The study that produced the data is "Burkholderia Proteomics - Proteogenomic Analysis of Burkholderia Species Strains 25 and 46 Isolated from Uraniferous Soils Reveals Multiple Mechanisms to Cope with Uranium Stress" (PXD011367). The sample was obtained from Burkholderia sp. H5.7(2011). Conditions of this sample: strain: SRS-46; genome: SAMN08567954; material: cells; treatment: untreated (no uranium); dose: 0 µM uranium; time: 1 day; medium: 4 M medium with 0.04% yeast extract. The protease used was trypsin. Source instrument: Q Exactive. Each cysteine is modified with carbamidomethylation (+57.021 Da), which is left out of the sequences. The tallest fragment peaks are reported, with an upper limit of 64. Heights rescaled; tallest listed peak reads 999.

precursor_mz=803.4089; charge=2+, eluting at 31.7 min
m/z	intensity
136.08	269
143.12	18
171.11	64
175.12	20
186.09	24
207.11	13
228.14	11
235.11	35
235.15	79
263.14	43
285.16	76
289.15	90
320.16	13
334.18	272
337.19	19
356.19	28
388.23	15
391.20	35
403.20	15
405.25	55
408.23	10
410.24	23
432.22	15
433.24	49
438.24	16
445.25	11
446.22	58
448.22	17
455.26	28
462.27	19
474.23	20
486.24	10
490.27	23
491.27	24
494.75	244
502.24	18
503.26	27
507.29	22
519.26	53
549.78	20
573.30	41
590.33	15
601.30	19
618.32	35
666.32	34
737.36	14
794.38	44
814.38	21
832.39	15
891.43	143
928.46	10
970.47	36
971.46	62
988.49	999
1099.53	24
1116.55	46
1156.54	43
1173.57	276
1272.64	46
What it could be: {"VAYVGQPPGAYAQER": "99%"}
Modifications: none
Theoretical neutral mass: 1604.7947 Da
Mass error: +5.3 ppm
Share of listed intensity explained: 87%
Measured neutral mass: 1604.803 Da
Stretches of unproven order: V1-A2, Q13-E14
Marked peaks: 988.49 is y9, 1173.57 is y11, 334.18 is b3, 136.08 is immonium Y, 494.75 is y9^2, 891.43 is y8, 235.15 is int. YV-28, 285.16 is int. VGQ, 171.11 is b2, 971.46 is y9-17, 446.22 is y8^2, 405.25 is a4, 433.24 is b4, 1272.64 is y12, 1116.55 is y10, 794.38 is y7, 263.14 is int. YV, 1156.54 is y11-17, 970.47 is y9-18, 618.32 is b6, 235.11 is int. AY, 391.20 is int. AYVG, 666.32 is y5, 503.26 is y4, 186.09 is int. GQ, 1099.53 is y10-17, 490.27 is b5, 549.78 is y10-18^2, 175.12 is y1, 462.27 is a5, 601.30 is b6-17, 143.12 is a2, 448.22 is int. YVGQ, 432.22 is y3, 590.33 is a6, 737.36 is y6, 320.16 is int. YVG, 207.11 is int. AY-28, 486.24 is y4-17